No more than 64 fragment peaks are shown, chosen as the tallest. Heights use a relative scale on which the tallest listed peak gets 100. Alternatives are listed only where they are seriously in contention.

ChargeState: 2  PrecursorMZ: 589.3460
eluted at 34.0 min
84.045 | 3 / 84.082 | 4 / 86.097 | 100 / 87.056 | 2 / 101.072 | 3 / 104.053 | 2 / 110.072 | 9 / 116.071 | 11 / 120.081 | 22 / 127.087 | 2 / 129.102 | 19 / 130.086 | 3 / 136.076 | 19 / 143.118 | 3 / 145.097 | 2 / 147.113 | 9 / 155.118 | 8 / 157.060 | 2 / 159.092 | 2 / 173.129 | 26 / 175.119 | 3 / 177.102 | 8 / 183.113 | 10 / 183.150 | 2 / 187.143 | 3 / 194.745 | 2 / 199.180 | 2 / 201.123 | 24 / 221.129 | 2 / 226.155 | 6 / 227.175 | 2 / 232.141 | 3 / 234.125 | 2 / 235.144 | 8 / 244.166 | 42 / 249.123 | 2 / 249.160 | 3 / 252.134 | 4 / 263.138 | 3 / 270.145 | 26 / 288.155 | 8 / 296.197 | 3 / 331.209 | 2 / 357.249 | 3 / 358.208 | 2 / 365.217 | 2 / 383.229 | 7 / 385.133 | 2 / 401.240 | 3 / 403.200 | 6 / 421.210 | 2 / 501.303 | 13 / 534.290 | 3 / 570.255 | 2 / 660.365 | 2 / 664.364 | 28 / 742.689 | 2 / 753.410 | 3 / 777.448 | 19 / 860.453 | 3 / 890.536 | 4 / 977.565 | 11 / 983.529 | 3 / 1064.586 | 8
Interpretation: LSSLLYGSIPK
How sure: 99%
Could also be: none
Molecular formula: C55H92N12O16
Calculated mass: 1176.6754 Da
Mass error: +1.7 ppm
Matched intensity: 71%
Species: Homo sapiens
Peak assignments:
imm(K-NH3) 84.082
imm(L/I) 86.097
y1-H2O 129.102
y1-NH3 130.086
imm(Y) 136.076
y1 147.113
a2 173.129
b2-H2O 183.113
int. LL-CO 199.180
b2 201.123
y2-H2O 226.155
int. LL 227.175
y2 244.166
b3-H2O 270.145
b3 288.155
y3 357.249
b4-H2O 383.229
b4 401.240
int. LYGS 421.210
y5 501.303
y6 664.364
y7 777.448
y8 890.536
y9 977.565

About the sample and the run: Sample: Homo sapiens. Experimental condition: run type: fraction series; strain: Hep3B; material: cells; health: hepatocellular carcinoma; method: Q Exactive, data-dependent LC-MS/MS; fraction: fraction 17. The peptide ions were fragmented by HCD.